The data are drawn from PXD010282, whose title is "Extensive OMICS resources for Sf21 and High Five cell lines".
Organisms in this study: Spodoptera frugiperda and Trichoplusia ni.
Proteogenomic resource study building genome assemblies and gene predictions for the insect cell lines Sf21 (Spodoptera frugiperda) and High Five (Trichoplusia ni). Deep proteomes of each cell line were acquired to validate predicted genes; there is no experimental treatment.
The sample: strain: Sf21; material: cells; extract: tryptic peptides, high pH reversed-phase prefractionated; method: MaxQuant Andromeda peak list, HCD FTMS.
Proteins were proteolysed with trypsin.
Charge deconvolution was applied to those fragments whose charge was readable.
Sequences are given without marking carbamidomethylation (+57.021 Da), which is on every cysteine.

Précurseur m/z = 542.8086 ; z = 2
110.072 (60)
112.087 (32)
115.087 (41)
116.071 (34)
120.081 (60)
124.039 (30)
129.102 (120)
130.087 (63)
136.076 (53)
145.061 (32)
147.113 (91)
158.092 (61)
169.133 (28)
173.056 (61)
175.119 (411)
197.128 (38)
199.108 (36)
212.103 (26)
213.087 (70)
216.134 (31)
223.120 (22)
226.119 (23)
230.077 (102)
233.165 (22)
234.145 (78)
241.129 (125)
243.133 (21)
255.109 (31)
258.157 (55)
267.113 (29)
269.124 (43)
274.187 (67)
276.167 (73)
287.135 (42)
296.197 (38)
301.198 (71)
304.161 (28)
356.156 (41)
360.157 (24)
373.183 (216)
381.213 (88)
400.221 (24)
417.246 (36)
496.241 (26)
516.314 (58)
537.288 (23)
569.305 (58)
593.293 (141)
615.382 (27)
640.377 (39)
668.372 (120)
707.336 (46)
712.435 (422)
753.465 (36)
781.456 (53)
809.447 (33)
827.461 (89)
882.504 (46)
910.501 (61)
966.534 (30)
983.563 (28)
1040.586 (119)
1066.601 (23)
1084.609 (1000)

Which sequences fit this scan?
#1 TRDPVVIER, 0.99

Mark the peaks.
{"112.087": "R-17 immonium", "158.092": "y1-17", "175.119": "y1", "241.129": "b2-17", "258.157": "b2", "287.135": "y2-17", "296.197": "int. PVV", "304.161": "y2", "356.156": "b3-17", "373.183": "b3", "400.221": "y3-17", "417.246": "y3", "516.314": "y4", "569.305": "b5", "615.382": "y5", "640.377": "a6", "668.372": "b6", "712.435": "y6", "753.465": "a7", "781.456": "b7", "809.447": "y7-18", "827.461": "y7", "882.504": "a8", "910.501": "b8", "966.534": "y8-17", "983.563": "y8", "1084.609": "p"}

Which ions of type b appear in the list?
b2, b3, b5, b6, b7 and b8.